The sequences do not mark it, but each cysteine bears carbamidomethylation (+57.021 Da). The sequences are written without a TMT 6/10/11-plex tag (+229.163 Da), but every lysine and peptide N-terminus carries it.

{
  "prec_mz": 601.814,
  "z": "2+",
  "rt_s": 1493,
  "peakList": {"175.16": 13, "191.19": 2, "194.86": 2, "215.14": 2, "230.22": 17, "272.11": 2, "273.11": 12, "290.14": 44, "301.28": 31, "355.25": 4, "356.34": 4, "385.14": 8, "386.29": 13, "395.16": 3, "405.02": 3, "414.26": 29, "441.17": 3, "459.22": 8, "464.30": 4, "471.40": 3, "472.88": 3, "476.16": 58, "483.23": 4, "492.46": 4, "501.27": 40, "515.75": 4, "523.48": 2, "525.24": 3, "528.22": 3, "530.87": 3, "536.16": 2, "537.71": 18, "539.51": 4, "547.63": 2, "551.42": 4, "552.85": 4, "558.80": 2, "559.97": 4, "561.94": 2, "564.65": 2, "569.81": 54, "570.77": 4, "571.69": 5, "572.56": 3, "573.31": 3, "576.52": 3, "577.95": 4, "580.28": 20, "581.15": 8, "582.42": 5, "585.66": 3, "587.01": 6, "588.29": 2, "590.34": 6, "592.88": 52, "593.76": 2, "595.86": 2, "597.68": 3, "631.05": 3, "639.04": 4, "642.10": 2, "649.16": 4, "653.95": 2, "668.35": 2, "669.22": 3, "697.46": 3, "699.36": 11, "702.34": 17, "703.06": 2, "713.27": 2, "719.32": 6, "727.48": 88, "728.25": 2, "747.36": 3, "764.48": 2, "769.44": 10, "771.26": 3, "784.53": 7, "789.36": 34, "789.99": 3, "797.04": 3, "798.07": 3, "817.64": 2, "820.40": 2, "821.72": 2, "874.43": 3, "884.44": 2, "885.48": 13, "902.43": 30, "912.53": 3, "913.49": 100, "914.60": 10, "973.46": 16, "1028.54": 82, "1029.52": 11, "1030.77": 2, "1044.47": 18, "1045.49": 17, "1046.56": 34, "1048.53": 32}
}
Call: AISPEGEDR
Reliability: confident
Modified residues: only the fixed ones
Monoisotopic mass: 1201.6142 Da
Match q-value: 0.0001
Precursor neutral mass: 1201.613 Da
Order taken from the database: P4-E5
Marked peaks: {"175.16": "y1", "290.14": "y2", "476.16": "y4", "702.34": "y6", "789.36": "y7", "902.43": "y8", "301.28": "b1", "414.26": "b2", "501.27": "b3", "727.48": "b5", "784.53": "b6", "913.49": "b7", "1028.54": "b8", "272.11": "y2-H2O", "459.22": "y4-NH3", "588.29": "y5-NH3", "884.44": "y8-H2O", "483.23": "b3-H2O", "386.29": "a2", "273.11": "y2-NH3 or a1", "885.48": "a7 or y8-NH3", "592.88": "p-H2O^2+", "914.60": "b7 isotope", "1029.52": "b8 isotope"}

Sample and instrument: Organism of origin: Homo sapiens. Sample details: fraction: 5. Proteins were proteolysed with trypsin. The measurements used Orbitrap Fusion Lumos as the mass spectrometer and CID for fragmentation. Fragments were measured at unit resolution, so match them within 0.5 m/z.